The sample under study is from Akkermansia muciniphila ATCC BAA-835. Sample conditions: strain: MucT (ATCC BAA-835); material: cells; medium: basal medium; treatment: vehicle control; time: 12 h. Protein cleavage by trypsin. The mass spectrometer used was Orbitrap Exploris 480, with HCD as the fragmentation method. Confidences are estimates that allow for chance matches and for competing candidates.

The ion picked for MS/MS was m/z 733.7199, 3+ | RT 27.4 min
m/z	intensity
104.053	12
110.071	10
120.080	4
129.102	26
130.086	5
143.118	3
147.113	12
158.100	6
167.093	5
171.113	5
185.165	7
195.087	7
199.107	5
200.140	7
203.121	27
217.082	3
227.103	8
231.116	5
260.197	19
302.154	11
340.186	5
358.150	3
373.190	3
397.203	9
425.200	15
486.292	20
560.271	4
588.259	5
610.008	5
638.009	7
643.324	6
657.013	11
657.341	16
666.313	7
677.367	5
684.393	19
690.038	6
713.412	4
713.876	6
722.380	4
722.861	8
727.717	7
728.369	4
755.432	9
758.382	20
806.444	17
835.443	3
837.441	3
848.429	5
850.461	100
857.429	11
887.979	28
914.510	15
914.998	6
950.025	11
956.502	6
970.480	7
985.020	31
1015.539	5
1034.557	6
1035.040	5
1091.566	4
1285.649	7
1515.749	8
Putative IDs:
1. MVGHYWLRNSSLAPTPELK (confidence 99%)
Modified residues: none
Elemental formula: C100H155N27O27S
Calculated monoisotopic mass: 2198.1306 Da
Cleavages seen: 12 of 18
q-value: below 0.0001
From protein: Glucose-6-phosphate isomerase (pgi, B2UNS2)
Protein positions: 63-81
Neutral mass: 2198.138 Da
Marked peaks:
104.053	12	Imm-M
110.071	10	Imm-H
120.080	4	?
129.102	26	y1-H2O
130.086	5	y1-NH3
143.118	3	?
147.113	12	y1
158.100	6	?
167.093	5	int(GH-CO)
171.113	5	int(PT-CO)
185.165	7	?
195.087	7	int(GH)
199.107	5	int(PT)
200.140	7	?
203.121	27	a2
217.082	3	?
227.103	8	int(PE)
231.116	5	b2
260.197	19	y2
302.154	11	?
340.186	5	int(PEL)
358.150	3	int(GHY)
373.190	3	?
397.203	9	a4
425.200	15	b4
486.292	20	y4
560.271	4	?
588.259	5	b5
610.008	5	?
638.009	7	y16+++
643.324	6	?
657.013	11	y17+++
657.341	16	y17+++ iso1
666.313	7	b11++
677.367	5	?
684.393	19	y6
690.038	6	y18+++
713.412	4	y13++
713.876	6	?
722.380	4	?
722.861	8	b12++
727.717	7	precursor-H2O+++
728.369	4	?
755.432	9	y7
758.382	20	b13++
806.444	17	y14++
835.443	3	?
837.441	3	?
848.429	5	b15-H2O++
850.461	100	?
857.429	11	b15++
887.979	28	y15++
914.510	15	?
914.998	6	?
950.025	11	?
956.502	6	y16++
970.480	7	b17++
985.020	31	y17++
1015.539	5	?
1034.557	6	y18++
1035.040	5	?
1091.566	4	?
1285.649	7	?
1515.749	8	b13